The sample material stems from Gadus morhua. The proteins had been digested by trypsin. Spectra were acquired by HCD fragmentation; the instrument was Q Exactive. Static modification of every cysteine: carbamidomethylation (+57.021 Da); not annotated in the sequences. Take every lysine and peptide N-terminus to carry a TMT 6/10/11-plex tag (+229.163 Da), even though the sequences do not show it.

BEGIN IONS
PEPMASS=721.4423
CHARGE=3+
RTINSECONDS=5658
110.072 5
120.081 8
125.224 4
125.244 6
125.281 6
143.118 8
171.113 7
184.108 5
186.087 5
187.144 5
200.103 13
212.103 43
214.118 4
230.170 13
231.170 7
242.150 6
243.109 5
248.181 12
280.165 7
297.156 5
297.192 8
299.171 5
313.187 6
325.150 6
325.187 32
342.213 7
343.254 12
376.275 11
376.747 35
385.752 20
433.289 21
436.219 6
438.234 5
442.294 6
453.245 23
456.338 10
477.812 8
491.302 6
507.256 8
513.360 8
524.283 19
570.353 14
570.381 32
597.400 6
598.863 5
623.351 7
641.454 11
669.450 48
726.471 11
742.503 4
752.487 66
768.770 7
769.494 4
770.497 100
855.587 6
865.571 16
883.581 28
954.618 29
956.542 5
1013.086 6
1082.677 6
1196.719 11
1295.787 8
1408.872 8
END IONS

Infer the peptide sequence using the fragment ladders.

With a charge of 3+, the precursor at m/z 721.4423 amounts to 2161.305 Da as a neutral molecule.

b series (read from the N-terminus; start 1.007, a proton):
b1 343.254: +342.247 = L/I with the terminal +229.16
b2 456.338: +113.084 = L/I
b3 513.360: +57.022 = G
b4 570.381: +57.021 = G
b5 669.450: +99.069 = V
b6 770.497: +101.047 = T
b7 883.581: +113.084 = L/I
b8 954.618: +71.037 = A
b9 1082.677: +128.059 = Q
b(n) 1196.719: +114.042 = a gap consistent with N, or G + G
b(n) 1295.787: +99.068 = V
b(n) 1408.872: +113.085 = L/I
Step from the final b ion to the whole peptide (MH+ - H2O): 735.43 = a stretch that the mass alone does not identify

Putting the steps together: LLGGVTLAQ(114.042 Da)VL(735.43 Da). This is not a full sequence. Mass does not tell L from I, so L stands for either.

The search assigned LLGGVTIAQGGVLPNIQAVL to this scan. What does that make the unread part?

GG weighs 114.043, for the gap of 114.042.
PNIQAVL weighs 735.428, for the gap of 735.43.
Its calculated mass is 2161.304 Da, and the precursor gives 2161.305.

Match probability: 99%
What each peak is: y2 at 231.170, b1 at 343.254, b2 at 456.338, b3 at 513.360, b4 at 570.381, b5 at 669.450, b6 at 770.497, b7 at 883.581, b8 at 954.618, b9 at 1082.677, b11 at 1196.719, b12 at 1295.787, b13 at 1408.872, b6-H2O at 752.487, b7-H2O at 865.571, a5 at 641.454, a6 at 742.503, a7 at 855.587, internal-LG-CO at 143.118, internal-LG at 171.113, internal-PN-CO at 184.108, internal-QG at 186.087, internal-AQ at 200.103, internal-PN at 212.103, internal-GGV at 214.118, internal-IQ at 242.150, internal-QGG at 243.109, internal-QAV at 299.171, internal-IAQ at 313.187, internal-LPN at 325.187, internal-PNIQ at 453.245, internal-PNIQA at 524.283, internal-PNIQAV at 623.351, intact tag at 230.170